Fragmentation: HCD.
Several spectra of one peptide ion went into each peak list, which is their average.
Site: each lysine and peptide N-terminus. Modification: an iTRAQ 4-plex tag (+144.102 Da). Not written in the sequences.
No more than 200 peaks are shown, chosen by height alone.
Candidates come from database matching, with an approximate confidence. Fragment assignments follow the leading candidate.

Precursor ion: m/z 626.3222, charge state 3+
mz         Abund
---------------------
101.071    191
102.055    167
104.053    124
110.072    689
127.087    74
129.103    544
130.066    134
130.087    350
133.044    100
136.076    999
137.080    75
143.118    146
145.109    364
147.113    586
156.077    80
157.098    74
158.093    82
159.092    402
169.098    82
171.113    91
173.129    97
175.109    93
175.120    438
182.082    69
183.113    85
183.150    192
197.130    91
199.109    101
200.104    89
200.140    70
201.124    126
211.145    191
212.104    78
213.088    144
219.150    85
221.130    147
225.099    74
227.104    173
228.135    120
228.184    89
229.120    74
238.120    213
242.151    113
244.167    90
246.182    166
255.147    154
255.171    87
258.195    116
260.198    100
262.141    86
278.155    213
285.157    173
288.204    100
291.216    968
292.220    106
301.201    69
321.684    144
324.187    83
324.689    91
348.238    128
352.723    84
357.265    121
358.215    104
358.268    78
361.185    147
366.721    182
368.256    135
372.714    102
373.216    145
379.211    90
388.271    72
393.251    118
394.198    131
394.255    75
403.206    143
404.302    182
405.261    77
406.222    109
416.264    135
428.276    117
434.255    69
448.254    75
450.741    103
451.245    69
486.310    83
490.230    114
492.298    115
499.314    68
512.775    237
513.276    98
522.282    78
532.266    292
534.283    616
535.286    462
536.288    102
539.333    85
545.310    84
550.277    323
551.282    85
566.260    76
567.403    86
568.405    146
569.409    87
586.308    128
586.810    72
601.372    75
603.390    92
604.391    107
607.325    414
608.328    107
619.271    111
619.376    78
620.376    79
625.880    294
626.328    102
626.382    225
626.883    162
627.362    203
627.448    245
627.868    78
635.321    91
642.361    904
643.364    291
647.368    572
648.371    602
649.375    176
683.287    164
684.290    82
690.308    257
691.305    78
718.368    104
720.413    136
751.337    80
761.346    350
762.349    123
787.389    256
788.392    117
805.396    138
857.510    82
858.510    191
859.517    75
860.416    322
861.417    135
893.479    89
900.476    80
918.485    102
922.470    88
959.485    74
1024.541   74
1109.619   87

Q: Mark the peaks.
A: [(175.120, "y1 +R"), (361.185, "y3 +GE"), (490.230, "y4 +E"), (619.271, "y5 +E"), (690.308, "y6 +A"), (761.346, "y7 +A"), (860.416, "y8 +V"), (959.485, "y9 +V"), (403.206, "b3 +GNS"), (550.277, "b4 +F"), (718.368, "b6 +PA"), (805.396, "b7 +S"), (918.485, "b8 +L"), (158.093, "y1-NH3"), (532.266, "b4-H2O"), (787.389, "b7-H2O"), (900.476, "b8-H2O"), (522.282, "a4"), (626.328, "precursor(3+)"), (102.055, "immonium E"), (145.109, "whole tag"), (551.282, "b4 iso1"), (691.305, "y6 iso1"), (762.349, "y7 iso1"), (788.392, "b7-H2O iso1"), (861.417, "y8 iso1")]

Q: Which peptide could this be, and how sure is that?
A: GNSFPASLVVAAEEGER [confident]

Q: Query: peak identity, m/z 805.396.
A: The peak at m/z 805.396 comes from b7, that is, the first 7 residues (GNSFPAS), charge 1+.

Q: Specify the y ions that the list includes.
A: y1, y3, y4, y5, y6, y7, y8 and y9.

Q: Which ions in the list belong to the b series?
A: b3, b4, b6, b7 and b8.